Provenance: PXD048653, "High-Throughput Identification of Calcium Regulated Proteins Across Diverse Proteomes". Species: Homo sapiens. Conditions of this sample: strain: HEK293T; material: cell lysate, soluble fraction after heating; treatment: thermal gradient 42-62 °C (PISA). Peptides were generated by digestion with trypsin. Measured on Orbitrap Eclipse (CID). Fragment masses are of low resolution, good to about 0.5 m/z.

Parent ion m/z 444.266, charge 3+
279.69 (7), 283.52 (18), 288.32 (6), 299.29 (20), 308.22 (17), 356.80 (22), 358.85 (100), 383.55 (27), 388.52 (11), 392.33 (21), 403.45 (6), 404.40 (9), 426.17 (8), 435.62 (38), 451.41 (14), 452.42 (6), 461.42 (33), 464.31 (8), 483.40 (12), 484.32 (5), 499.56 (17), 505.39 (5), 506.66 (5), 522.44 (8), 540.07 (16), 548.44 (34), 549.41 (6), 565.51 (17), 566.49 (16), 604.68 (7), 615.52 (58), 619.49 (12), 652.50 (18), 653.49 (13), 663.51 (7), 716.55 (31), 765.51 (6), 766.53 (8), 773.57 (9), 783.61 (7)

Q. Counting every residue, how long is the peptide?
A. The peptide has 10 residues.

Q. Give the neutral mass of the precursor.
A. The m/z less the proton mass (1.00728), all multiplied by 3, is 1329.776 Da.

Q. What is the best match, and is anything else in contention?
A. (tmtpro)-VGPGPALM(ox)LR
How sure: 0.99

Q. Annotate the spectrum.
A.
m/z 288.32: y2
m/z 356.80: b5(2+)
m/z 358.85: y6(2+)
m/z 383.55: b6-H2O(2+)
m/z 392.33: b6(2+)
m/z 404.40: b1
m/z 435.62: y8(2+)
m/z 461.42: b2
m/z 464.31: y9(2+)
m/z 522.44: b8(2+)
m/z 548.44: y4
m/z 549.41: y4+i
m/z 615.52: b4
m/z 619.49: y5
m/z 716.55: y6
m/z 773.57: y7
m/z 783.61: b6

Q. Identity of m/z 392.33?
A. m/z 392.33 is due to b6(2+), that is, the first 6 residues (VGPGPA), charge 2+.